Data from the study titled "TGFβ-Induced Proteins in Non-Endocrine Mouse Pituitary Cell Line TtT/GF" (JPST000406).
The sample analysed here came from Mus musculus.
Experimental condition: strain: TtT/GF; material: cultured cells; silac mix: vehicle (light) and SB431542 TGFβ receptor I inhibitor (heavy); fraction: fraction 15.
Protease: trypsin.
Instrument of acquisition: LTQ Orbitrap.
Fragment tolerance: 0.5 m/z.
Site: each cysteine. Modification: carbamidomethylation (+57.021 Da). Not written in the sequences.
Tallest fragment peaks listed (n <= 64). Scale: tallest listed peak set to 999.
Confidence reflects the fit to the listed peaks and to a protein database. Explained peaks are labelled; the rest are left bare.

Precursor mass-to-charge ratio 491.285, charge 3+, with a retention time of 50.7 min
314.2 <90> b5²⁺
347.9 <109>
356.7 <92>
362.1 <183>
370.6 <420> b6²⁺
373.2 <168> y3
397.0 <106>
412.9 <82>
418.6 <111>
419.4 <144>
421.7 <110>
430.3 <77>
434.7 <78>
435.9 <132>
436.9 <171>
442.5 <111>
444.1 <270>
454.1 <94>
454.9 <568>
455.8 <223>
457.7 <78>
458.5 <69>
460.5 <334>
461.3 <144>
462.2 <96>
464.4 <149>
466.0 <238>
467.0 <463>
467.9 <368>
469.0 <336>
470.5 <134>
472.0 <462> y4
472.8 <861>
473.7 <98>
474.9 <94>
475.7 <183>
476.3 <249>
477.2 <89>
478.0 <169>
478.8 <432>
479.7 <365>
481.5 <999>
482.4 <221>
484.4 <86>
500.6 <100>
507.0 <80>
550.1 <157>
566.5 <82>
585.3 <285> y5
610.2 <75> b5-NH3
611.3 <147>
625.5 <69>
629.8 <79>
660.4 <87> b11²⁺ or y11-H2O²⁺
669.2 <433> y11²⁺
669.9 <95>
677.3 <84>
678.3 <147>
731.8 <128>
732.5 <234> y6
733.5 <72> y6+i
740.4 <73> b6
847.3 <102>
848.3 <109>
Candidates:
1. K[Label:13C(6)]PEHELFLVYGK[Label:13C(6)] | confident, 99%
Elemental formula: C58[13C]12H106N16O18
Theoretical neutral mass: 1470.8274 Da
Share of listed intensity explained: 19%
Cleavages seen: 6 of 11
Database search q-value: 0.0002
Taxon: Mus musculus
Measured neutral mass: 1470.833 Da